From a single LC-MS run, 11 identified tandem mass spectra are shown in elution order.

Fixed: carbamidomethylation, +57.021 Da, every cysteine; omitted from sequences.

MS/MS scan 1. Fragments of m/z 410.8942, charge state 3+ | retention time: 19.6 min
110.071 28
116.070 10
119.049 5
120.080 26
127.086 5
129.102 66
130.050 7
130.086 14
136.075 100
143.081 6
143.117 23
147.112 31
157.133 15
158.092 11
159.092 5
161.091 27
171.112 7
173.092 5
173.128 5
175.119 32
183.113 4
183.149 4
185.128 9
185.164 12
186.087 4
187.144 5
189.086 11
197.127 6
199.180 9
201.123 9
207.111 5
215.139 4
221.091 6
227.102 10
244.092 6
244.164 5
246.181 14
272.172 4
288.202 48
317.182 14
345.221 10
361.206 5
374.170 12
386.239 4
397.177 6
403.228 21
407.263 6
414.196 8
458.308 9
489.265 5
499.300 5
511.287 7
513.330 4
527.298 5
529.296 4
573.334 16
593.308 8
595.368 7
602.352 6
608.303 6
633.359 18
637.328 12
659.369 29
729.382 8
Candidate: KVAETEGIDIR (confidence 99%)
Formula: C52H91N15O19; Error: -0.6 ppm
Fragment assignments: y1-NH3 at 158.09; y1 at 175.12; y2 at 288.20; y3 at 403.23; b5-H2O at 511.29; b5 at 529.30; y5 at 573.33

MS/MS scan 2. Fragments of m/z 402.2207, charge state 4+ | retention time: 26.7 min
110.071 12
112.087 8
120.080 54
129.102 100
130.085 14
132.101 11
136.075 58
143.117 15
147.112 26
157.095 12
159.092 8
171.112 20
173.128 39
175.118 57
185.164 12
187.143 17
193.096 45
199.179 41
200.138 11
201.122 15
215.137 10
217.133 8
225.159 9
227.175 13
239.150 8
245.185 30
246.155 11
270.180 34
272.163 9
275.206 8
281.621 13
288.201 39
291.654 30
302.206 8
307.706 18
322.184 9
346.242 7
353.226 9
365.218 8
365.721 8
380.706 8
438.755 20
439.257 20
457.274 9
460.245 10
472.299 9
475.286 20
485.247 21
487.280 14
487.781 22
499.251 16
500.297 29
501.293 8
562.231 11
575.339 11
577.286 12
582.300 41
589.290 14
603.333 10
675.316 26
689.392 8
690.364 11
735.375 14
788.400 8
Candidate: THHADLIETIEAKK (confidence 90%)
Formula: C70H116N20O23; Error: +0.9 ppm
Fragment assignments: imm(H) at 110.07; y1-H2O at 129.10; y1-NH3 at 130.09; y1 at 147.11; y2 at 275.21; b5++ at 281.62; y3 at 346.24; y4-H2O at 457.27; y4 at 475.29; b5 at 562.23; b6 at 675.32; b7 at 788.40

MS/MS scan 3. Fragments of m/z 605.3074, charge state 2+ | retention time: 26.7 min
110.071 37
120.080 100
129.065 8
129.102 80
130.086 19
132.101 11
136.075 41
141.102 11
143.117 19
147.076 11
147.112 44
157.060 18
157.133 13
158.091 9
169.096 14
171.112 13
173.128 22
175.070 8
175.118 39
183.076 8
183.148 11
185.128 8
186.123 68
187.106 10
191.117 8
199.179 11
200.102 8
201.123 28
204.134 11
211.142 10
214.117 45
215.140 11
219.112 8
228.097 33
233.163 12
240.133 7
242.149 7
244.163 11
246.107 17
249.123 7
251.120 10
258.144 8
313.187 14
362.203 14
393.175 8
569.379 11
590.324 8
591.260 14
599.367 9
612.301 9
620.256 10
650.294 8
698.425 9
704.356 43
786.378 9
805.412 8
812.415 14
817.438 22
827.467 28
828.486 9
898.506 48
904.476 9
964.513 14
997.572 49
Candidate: SSAFILNDSGAK (confidence 99%)
Formula: C52H84N14O19; Error: -2.9 ppm
Fragment assignments: imm(F) at 120.08; y1-H2O at 129.10; y1-NH3 at 130.09; a2 at 147.08; y1 at 147.11; b2-H2O at 157.06; b2 at 175.07; y2-NH3 at 201.12; b3-H2O at 228.10; b3 at 246.11; y3-NH3 at 258.14; y4 at 362.20; b4 at 393.18; y7 at 704.36; y8 at 817.44; y9 at 964.51

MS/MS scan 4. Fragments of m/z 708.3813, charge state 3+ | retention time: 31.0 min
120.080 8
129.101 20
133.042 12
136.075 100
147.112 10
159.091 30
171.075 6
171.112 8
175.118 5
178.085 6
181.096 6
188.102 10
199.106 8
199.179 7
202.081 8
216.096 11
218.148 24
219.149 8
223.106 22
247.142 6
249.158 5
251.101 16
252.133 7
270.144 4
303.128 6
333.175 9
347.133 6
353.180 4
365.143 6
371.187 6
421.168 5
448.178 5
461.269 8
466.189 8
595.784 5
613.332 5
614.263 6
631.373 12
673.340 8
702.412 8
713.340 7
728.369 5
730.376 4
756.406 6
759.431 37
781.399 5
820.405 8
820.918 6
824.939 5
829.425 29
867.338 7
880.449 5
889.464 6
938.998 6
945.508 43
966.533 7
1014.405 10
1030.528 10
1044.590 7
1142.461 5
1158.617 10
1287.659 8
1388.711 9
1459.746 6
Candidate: VFVEHIIRGDNGVEGVQVR (confidence 90%)
Formula: C93H151N29O28; Error: -2.9 ppm
Fragment assignments: imm(F) at 120.08; y1 at 175.12; a2 at 219.15; b2 at 247.14; y14++ at 756.41; y15++ at 824.94; y16-H2O++ at 880.45; y16++ at 889.46; y17++ at 939.00
Probably co-isolated: YSNTPTATENVWGAGLKDAK/3 at m/z 708.35, with y1 at 147.11; y2 at 218.15; b2 at 251.10; y3 at 333.18; b3 at 365.14; y4 at 461.27; b4 at 466.19; y6 at 631.37; y7 at 702.41; y8 at 759.43; y9 at 945.51; y11 at 1158.62; y12 at 1287.66; y13 at 1388.71; y14 at 1459.75

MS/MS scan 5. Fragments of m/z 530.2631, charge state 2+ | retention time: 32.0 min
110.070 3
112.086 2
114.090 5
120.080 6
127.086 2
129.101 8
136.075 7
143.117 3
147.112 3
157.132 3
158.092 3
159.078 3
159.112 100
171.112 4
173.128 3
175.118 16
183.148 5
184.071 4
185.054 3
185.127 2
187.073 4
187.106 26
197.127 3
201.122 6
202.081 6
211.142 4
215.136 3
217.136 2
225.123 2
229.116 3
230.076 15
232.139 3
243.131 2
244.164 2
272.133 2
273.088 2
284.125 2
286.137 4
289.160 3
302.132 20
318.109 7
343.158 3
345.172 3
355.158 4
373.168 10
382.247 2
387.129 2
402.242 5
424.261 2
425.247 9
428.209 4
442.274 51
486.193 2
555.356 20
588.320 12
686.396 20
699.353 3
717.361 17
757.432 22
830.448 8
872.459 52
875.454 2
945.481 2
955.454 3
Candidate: NDIEWLNR (confidence 99%)
Formula: C46H70N14O15; Error: -2.7 ppm
Fragment assignments: imm(R-NH3) at 112.09; y1-NH3 at 158.09; y1 at 175.12; a2 at 202.08; b2 at 230.08; y2-NH3 at 272.13; y2 at 289.16; b3 at 343.16; y3 at 402.24; y4 at 588.32; y5-H2O at 699.35; y5 at 717.36; y6 at 830.45; y7 at 945.48

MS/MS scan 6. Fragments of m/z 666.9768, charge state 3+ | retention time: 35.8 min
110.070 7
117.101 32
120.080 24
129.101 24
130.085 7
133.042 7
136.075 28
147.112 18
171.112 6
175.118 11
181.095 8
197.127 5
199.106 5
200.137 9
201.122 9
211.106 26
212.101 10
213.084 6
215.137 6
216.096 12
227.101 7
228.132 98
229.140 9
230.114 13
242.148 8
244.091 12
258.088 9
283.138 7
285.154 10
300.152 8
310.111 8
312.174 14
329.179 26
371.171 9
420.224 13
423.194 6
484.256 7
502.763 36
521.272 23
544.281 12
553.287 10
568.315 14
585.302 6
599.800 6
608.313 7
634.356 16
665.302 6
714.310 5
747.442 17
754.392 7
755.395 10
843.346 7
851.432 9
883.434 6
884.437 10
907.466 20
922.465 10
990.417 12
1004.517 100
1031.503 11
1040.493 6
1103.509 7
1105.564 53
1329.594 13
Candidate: NEAGLNAPEIFEADTDHR (confidence 90%)
Formula: C84H127N25O32; Error: +0.3 ppm
Fragment assignments: imm(H) at 110.07; imm(F) at 120.08; y1 at 175.12; a2 at 216.10; b2 at 244.09; y2 at 312.17; y11++ at 665.30; y6 at 714.31; y7 at 843.35; y8 at 990.42; y9 at 1103.51; y11 at 1329.59
Probably co-isolated: VQTPCLLTCIK/2 at m/z 666.85, with y1 at 147.11; b2 at 228.13; b3 at 329.18; y3 at 420.22; y4 at 521.27; y5 at 634.36; y7 at 907.47; y8 at 1004.52; y9 at 1105.56

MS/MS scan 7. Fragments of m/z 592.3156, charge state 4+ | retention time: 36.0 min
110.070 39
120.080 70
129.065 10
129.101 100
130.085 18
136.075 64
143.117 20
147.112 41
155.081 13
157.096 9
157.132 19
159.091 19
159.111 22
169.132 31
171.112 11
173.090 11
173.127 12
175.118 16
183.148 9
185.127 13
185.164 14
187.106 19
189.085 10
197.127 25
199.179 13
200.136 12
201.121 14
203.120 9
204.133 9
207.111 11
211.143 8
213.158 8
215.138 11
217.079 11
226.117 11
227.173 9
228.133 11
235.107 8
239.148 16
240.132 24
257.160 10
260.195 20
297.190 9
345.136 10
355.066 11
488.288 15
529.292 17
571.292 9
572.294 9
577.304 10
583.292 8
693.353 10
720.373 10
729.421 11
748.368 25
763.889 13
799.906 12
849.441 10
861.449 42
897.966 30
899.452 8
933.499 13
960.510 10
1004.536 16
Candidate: VSEQKPVTAGDLHAEGAMTALLK (confidence 90%)
Formula: C102H172N28O34S; Error: +0.9 ppm
Fragment assignments: imm(H) at 110.07; y1-H2O at 129.10; y1-NH3 at 130.09; y1 at 147.11; a2 at 159.11; b2 at 187.11; y2 at 260.20; int SEQ at 345.14; b5 at 572.29; y7-H2O at 729.42; y16++ at 799.91; y17++ at 849.44; y18++ at 897.97; y9 at 933.50; y10 at 1004.54

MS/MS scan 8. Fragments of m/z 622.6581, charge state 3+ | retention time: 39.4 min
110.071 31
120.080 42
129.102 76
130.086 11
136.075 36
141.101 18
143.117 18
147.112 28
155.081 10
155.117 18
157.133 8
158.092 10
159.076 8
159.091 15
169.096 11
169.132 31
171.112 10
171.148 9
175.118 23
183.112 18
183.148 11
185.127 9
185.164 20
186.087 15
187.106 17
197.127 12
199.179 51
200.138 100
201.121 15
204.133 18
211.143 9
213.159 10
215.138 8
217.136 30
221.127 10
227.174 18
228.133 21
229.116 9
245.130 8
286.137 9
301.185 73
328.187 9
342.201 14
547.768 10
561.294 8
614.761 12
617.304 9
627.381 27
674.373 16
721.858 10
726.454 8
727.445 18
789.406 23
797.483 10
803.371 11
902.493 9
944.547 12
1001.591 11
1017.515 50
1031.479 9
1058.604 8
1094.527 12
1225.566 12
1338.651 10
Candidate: NIPVGSTIHCIEMLPGK (confidence 90%)
Formula: C81H136N22O24S2; Error: -0.8 ppm
Fragment assignments: imm(H) at 110.07; y1-H2O at 129.10; y1-NH3 at 130.09; y1 at 147.11; y2-NH3 at 187.11; a2 at 200.14; y2 at 204.13; b2 at 228.13; y3 at 301.19; y13++ at 721.86

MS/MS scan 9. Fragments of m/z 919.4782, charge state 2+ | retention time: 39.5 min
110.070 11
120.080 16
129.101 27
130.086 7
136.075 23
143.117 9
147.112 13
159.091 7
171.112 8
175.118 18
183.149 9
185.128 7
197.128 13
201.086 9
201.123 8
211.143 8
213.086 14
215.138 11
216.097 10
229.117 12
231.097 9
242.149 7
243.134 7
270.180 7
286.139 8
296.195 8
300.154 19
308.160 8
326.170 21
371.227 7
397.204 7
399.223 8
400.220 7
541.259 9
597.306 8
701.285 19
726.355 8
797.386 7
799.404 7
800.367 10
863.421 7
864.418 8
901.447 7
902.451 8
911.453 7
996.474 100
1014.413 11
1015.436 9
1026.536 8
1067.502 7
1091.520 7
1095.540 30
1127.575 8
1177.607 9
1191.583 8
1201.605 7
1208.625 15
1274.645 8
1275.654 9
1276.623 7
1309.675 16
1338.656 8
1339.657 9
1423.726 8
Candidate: ETIANTLVPVVCGSSYK (confidence 90%)
Formula: C80H132N20O27S; Error: +6.9 ppm
Fragment assignments: y1-H2O at 129.10; y1-NH3 at 130.09; imm(Y) at 136.08; y1 at 147.11; int IA at 185.13; int VP at 197.13; b2-H2O at 213.09; int TI at 215.14; int NT at 216.10; b2 at 231.10; int VPV at 296.20; b3-H2O at 326.17; y3 at 397.20; y5 at 541.26; y6 at 701.29; b7-NH3 at 726.36; y7 at 800.37; y9 at 996.47; y10 at 1095.54; y11-NH3 at 1191.58; y11 at 1208.63; y12 at 1309.68; y13 at 1423.73

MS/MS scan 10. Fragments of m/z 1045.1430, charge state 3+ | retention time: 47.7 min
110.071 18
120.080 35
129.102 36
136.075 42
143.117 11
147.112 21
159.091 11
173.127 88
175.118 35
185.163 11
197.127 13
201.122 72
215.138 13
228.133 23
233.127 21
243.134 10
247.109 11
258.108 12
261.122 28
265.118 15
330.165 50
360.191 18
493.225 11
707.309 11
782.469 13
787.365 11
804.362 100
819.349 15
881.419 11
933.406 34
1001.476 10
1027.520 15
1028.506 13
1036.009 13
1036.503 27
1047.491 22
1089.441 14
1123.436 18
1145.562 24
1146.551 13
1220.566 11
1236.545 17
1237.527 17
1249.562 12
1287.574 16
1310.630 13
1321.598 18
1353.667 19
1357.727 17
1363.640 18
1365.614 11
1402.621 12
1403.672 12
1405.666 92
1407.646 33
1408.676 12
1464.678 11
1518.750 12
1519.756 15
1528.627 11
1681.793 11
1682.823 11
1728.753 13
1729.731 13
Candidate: SLEYFDSETNEHYIPYVIEPSLGCDR (confidence 90%)
Formula: C139H201N33O48S; Error: +1.6 ppm
Fragment assignments: imm(H) at 110.07; imm(F) at 120.08; imm(Y) at 136.08; a2 at 173.13; y1 at 175.12; b2 at 201.12; int LE-CO at 215.14; int PY-CO at 233.13; int LE at 243.13; int PY at 261.12; b3 at 330.17; int PYV at 360.19; b4 at 493.23; y6 at 707.31; y7 at 804.36; y8 at 933.41; y10 at 1145.56; y23++ at 1402.62; y12 at 1405.67; y13 at 1518.75; y13 M+1 at 1519.76; y14 at 1681.79; b14 at 1728.75

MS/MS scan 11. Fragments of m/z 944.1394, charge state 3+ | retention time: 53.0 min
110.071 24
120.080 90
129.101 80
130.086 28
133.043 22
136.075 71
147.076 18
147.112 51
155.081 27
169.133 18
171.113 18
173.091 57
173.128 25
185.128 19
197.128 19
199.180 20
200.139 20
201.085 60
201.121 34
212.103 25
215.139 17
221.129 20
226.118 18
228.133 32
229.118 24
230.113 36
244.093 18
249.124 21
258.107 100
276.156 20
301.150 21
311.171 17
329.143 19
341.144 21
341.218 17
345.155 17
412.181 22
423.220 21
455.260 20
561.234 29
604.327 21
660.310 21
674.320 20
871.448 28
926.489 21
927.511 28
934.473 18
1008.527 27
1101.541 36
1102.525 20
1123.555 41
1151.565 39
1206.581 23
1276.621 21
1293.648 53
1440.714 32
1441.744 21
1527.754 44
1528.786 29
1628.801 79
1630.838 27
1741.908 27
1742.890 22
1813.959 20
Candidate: AEGATVTDCLAITSFGIDETNKLFEK (confidence 90%)
Formula: C123H196N30O44S; Error: +7.8 ppm
Fragment assignments: imm(F) at 120.08; y1-H2O at 129.10; y1-NH3 at 130.09; imm(C(cam)) at 133.04; y1 at 147.11; int GI at 171.11; a2 at 173.09; int TV-CO at 173.13; int LA at 185.13; int IT-H2O at 197.13; b2 at 201.09; int TV at 201.12; int IT at 215.14; int ID at 229.12; a3 at 230.11; b3 at 258.11; y2 at 276.16; a4 at 301.15; b4 at 329.14; int CLA at 345.16; b5-H2O at 412.18; y3 at 423.22; y15++ at 871.45; y8 at 1008.53; y9 at 1123.56; y20++ at 1151.57; y11-NH3 at 1276.62; y11 at 1293.65; y12 at 1440.71; y13 at 1527.75; y14 at 1628.80; y15 at 1741.91

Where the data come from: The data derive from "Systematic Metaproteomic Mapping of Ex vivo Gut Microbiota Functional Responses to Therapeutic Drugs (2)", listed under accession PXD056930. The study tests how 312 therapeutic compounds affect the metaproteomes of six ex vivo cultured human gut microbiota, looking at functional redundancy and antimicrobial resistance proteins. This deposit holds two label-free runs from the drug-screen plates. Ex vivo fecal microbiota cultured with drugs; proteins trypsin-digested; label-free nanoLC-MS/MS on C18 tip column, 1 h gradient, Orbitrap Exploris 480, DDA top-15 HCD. Experimental condition: organism: human gut metagenome; material: feces (ex vivo cultured gut microbiota). Digested with trypsin. The peptide ions were fragmented by HCD; the mass spectrometer was Orbitrap Exploris 480.